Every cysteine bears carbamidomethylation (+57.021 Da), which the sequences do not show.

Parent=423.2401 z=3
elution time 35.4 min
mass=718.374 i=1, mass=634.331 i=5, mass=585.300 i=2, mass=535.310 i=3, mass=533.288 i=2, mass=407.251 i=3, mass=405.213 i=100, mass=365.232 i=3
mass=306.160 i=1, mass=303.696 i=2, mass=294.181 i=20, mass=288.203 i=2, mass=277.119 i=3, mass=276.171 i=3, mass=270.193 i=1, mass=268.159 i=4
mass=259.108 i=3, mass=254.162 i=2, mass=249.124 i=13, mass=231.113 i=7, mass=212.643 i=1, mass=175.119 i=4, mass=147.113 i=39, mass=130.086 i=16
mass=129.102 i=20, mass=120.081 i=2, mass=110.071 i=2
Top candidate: IRHQVTQVMR (highly likely)
Modified residues: none | Calculated monoisotopic mass: 1266.6979 Da | Mass error: +0.4 ppm
Fragment annotation: 634.331: y5 | 268.159: b4^2 | 175.119: y1 | 535.310: b4 | 407.251: b3 | 533.288: y4 | 110.071: imm H | 270.193: b2 | 306.160: y2

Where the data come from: enzyme=trypsin. Instrument: Orbitrap Exploris 480 (fragmentation by HCD).